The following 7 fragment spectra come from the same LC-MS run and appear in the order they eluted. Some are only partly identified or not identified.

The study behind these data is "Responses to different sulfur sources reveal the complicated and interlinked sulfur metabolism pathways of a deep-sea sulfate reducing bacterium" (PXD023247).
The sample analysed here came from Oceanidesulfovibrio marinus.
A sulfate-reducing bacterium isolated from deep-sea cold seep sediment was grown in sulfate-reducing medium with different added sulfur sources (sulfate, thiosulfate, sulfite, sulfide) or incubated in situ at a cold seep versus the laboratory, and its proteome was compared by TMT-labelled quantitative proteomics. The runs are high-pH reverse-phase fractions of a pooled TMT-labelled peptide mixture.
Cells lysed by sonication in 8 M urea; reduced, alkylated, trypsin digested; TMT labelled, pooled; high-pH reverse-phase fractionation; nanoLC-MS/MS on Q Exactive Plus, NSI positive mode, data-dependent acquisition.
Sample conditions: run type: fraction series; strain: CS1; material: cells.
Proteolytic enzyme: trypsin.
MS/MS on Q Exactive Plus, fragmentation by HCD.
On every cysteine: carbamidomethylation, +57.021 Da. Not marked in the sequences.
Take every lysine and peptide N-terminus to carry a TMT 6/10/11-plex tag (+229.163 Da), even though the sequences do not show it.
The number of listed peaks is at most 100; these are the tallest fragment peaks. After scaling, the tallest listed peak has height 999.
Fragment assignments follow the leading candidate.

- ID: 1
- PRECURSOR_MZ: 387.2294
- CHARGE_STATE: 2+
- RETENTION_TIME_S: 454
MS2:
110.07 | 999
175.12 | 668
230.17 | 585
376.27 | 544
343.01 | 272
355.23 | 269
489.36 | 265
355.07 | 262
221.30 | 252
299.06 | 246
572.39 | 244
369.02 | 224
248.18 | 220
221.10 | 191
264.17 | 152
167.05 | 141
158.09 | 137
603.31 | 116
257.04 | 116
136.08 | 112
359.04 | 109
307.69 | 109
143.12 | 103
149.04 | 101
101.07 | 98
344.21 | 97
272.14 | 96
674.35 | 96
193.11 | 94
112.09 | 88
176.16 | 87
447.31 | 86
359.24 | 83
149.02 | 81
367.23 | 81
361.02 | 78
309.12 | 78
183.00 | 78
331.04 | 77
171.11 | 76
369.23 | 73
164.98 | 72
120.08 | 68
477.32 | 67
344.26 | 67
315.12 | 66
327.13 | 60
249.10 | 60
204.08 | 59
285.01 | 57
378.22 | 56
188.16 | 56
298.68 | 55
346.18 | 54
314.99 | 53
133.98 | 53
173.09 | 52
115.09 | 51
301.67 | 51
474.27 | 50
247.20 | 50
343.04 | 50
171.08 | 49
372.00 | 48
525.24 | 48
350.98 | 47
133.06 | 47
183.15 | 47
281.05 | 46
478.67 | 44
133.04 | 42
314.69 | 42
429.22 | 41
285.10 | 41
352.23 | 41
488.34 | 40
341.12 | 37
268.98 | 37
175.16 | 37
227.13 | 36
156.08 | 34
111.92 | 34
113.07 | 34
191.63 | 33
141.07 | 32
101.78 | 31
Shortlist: not identified
Observed mass: 772.444 Da

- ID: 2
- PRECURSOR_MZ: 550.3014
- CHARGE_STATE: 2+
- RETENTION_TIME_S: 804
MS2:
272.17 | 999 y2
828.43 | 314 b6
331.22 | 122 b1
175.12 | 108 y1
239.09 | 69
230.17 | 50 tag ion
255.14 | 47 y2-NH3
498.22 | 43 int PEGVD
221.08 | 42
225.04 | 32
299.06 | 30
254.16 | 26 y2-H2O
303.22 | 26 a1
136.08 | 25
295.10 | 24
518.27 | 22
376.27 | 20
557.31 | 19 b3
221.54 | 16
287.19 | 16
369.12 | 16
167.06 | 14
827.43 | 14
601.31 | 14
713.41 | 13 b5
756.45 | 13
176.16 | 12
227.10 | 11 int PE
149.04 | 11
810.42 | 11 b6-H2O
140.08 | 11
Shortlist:
  TPEGVDPR (confidence 80%)
  something unlisted (confidence 20%)
Observed mass: 1098.588 Da

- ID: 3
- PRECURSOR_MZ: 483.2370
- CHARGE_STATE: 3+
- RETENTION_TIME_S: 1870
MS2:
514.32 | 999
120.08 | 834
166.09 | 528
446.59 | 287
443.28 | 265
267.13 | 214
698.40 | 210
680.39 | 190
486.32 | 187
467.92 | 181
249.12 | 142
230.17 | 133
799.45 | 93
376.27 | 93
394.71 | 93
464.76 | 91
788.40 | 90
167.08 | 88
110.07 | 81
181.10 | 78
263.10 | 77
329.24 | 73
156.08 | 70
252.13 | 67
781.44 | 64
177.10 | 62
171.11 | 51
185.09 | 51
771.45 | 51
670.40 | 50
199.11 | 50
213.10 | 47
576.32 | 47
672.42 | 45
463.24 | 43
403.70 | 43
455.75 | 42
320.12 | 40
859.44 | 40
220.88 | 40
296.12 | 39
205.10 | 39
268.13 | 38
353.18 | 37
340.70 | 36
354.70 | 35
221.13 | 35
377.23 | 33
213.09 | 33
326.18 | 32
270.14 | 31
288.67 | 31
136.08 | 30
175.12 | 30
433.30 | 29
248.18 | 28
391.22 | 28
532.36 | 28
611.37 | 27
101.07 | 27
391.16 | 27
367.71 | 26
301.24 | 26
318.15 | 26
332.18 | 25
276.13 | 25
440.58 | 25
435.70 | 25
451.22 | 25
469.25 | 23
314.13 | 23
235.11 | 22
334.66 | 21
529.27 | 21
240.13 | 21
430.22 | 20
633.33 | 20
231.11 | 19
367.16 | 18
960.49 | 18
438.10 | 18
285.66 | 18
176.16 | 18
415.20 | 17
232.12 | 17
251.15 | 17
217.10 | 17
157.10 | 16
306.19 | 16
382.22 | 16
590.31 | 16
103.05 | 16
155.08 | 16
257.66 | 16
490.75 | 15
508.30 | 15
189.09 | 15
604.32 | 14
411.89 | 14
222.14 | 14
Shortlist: unassigned
Observed mass: 1446.689 Da

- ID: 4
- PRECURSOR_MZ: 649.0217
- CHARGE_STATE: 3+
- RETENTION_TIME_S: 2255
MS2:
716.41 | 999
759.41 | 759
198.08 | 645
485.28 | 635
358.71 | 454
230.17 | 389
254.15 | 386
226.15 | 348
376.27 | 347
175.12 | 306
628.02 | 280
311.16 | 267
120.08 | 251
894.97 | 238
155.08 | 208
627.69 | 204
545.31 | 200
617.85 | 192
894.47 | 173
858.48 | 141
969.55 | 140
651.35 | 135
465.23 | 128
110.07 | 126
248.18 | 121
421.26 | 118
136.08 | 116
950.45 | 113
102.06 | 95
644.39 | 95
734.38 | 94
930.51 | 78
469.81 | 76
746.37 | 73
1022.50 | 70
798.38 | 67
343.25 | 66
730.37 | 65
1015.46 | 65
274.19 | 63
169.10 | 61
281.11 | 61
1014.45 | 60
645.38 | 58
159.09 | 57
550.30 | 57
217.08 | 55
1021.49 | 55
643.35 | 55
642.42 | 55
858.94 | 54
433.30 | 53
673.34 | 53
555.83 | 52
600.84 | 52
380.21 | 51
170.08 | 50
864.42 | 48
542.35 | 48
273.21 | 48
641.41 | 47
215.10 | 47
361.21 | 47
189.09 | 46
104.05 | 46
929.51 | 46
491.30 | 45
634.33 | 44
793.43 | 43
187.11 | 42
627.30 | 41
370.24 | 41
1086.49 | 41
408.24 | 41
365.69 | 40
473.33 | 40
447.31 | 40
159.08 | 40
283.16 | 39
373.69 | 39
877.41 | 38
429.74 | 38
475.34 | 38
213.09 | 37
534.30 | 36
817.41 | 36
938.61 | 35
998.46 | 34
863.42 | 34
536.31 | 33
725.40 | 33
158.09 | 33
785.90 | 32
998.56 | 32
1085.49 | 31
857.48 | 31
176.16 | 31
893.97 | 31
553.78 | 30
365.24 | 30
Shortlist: unassigned
Observed mass: 1944.043 Da
Part of the spectrum fits: ISDVDVASEM[+15.9949]TEFVR [z=3] - y1 175.12, y2 274.19, y3 421.26, b3 545.31, y4 550.30, b4 644.39, y5 651.35, b5 759.41, y6 798.38, b6 858.48, b7 929.51, y8 1014.45, y9 1085.49

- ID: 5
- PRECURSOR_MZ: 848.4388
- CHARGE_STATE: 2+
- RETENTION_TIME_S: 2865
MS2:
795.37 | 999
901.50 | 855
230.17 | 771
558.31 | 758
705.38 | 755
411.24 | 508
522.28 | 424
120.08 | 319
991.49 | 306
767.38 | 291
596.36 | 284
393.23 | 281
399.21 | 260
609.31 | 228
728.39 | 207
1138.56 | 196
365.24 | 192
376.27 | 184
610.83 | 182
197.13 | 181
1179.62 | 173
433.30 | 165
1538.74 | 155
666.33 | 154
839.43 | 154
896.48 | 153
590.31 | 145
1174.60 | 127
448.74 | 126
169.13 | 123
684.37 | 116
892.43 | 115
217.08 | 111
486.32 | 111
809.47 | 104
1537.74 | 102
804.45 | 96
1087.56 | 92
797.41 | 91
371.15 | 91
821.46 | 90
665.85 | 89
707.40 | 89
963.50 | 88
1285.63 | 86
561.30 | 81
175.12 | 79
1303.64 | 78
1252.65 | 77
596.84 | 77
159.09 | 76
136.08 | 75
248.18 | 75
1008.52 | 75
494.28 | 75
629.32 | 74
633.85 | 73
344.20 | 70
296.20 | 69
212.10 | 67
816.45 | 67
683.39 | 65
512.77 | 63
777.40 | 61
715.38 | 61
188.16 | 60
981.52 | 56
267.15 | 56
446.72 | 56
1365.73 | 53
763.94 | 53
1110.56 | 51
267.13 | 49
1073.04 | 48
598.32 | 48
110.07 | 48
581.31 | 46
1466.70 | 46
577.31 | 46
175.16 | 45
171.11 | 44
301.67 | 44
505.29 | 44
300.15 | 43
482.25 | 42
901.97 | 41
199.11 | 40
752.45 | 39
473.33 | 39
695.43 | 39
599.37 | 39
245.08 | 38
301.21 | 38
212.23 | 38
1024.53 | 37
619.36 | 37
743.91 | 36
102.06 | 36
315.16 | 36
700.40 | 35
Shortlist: not identified
Observed mass: 1694.863 Da

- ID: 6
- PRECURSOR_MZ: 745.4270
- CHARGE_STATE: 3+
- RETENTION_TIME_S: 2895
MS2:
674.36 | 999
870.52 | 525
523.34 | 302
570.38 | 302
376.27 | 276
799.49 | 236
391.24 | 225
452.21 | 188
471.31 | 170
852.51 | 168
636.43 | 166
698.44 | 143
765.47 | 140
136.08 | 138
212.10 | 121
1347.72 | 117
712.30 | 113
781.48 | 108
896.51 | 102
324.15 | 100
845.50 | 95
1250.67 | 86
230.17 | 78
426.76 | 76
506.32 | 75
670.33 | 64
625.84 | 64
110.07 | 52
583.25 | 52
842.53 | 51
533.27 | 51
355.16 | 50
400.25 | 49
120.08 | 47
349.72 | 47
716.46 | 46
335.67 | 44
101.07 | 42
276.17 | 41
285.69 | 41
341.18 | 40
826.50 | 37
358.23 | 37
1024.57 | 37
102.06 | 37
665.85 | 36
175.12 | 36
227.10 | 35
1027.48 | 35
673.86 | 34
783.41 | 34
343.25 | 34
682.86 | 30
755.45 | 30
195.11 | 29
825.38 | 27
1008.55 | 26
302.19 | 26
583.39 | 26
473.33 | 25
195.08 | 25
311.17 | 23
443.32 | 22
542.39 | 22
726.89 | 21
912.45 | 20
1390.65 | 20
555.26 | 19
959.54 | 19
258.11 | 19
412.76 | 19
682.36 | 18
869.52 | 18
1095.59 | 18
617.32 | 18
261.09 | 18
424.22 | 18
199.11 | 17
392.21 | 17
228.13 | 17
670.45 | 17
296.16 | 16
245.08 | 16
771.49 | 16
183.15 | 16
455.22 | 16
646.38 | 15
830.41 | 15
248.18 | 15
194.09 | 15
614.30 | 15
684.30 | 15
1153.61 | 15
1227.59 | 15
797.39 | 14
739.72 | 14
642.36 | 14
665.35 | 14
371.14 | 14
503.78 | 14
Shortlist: no peptide assigned
Observed mass: 2233.259 Da
Part of the spectrum fits: LYPLEYSLDELHQETR [z=3] - y1 175.12, y2 276.17, b2 506.32, y4 533.27, y5 670.33, b4 716.46, y6 783.41, b5 845.50, y7 912.45, b6 1008.55, y8 1027.48, b7 1095.59, y10 1227.59, y11 1390.65

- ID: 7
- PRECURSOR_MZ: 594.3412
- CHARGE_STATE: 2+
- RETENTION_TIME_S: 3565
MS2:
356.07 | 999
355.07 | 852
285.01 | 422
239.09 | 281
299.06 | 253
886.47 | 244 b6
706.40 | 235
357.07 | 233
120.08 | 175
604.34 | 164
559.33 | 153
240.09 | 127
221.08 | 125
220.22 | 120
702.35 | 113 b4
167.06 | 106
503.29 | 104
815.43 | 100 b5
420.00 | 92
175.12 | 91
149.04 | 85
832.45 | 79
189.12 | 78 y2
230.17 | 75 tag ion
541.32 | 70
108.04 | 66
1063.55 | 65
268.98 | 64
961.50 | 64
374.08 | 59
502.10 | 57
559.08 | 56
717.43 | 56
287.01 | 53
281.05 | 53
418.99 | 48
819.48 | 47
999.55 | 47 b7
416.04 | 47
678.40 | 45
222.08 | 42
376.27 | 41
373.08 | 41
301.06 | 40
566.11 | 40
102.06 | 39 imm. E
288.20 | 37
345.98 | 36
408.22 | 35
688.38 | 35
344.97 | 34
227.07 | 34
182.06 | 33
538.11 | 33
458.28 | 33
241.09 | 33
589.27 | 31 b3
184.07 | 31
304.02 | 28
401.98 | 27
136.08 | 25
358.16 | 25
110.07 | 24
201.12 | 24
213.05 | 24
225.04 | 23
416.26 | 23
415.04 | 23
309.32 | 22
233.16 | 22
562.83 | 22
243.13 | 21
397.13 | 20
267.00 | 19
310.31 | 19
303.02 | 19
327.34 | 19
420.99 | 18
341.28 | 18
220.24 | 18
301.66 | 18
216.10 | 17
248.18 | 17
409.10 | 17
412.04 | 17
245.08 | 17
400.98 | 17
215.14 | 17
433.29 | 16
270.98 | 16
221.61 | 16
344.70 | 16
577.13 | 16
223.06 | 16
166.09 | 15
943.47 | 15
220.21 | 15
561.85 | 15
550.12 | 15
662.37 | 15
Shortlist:
  EDDILAIIG (confidence 45%)
  something unlisted (confidence 55%)
Observed mass: 1186.668 Da
Probably mixed in: DLTFIEDLTSQIR [z=3] - y1 175.12, y2 288.20, y3 416.26, b2 458.28, y4 503.29, b3 559.33, y5 604.34, b4 706.40, y6 717.43, b5 819.48, y7 832.45, y8 961.50, b7 1063.55